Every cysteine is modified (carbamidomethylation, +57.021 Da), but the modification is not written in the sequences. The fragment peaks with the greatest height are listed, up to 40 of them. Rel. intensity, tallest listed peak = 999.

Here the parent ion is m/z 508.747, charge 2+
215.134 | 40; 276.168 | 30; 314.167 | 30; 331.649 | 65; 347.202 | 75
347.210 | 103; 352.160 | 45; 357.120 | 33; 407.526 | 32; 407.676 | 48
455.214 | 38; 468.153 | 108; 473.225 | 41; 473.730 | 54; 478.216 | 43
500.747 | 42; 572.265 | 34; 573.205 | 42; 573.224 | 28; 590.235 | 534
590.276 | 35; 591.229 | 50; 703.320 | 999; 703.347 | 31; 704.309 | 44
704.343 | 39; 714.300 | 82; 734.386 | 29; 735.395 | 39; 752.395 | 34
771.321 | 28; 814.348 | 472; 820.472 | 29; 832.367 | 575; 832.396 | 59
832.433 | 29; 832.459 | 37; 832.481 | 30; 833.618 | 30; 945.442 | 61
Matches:
- ALEIY(ph)ATR: confident, 99%
Modified residues: phosphorylation on Y5
Chemical formula: C42H70N11O16P
Bonds covered: 6 of 7
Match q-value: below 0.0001
Protein's organism: Homo sapiens
Order taken from the database: T7-R8
Peak assignments: y2 at 276.168; b3 at 314.167; y3 at 347.202; y5^2 at 352.160; internal-IY(ph) at 357.120; y6-H2O^2 at 407.676; y7^2 at 473.225; y4-NH3 at 573.205; y4 at 590.235; y5 at 703.320; y6-H2O at 814.348; y6 at 832.367; y7 at 945.442

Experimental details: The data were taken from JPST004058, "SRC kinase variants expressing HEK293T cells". The sample was sourced from Homo sapiens. Sample details: strain: HEK293T; material: cell lysate; extract: TiO2 phosphopeptide enrichment. The proteins had been digested by trypsin.